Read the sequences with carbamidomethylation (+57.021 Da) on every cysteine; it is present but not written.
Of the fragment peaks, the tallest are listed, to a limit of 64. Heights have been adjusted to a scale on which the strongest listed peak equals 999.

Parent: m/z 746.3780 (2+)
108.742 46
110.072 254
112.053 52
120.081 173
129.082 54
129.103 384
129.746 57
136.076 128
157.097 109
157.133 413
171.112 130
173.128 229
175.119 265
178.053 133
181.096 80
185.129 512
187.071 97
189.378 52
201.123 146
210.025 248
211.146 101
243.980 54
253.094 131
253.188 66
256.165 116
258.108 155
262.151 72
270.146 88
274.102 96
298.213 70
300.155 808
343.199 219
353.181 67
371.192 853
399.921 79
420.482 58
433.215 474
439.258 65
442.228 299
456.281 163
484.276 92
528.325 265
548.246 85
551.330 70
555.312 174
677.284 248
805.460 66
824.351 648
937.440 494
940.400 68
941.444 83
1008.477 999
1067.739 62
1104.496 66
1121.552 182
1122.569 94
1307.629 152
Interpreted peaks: 1008.477 [y9], 371.192 [b4], 300.155 [b3], 824.351 [y7], 185.129 [b2], 937.440 [y8], 433.215 [y4], 157.133 [a2], 175.119 [y1], 677.284 [y6], 343.199 [a4], 1121.552 [y10], 555.312 [b6], 120.081 [immonium F], 456.281 [a5], 258.108 [internal-ADA], 1307.629 [y12], 256.165 [internal-AIA], 187.071 [internal-AD], 484.276 [b5], 548.246 [y5], 262.151 [y2], 298.213 [internal-IAI], 353.181 [b4-H2O]
Sequence: LADAIAIFEDGNSR
Match confidence: 99%
PTMs: none
Elemental formula: C64H102N18O23
Calculated monoisotopic mass: 1490.7365 Da
Precursor error: +3.3 ppm
Explained intensity: 66%
Cleavages seen: 11 of 13
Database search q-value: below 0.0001
Source protein: Uncharacterized protein (LtaPh_1507700, A0A640KDV4)
Species: Leishmania tarentolae
Order not fixed by the main ion series: L1-A2, G11-N12

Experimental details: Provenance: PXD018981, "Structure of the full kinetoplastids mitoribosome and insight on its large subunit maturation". The study covers Leishmania tarentolae and Trypanosoma cruzi cruzi. Cryo-EM study of mitoribosomes purified from the kinetoplastid parasites Leishmania tarentolae and Trypanosoma cruzi. Proteomics of the purified mitoribosome samples identifies their protein composition. The two species are analysed separately, without a treatment comparison. enzyme=trypsin. Fragment spectra were generated by HCD and measured on Q Exactive.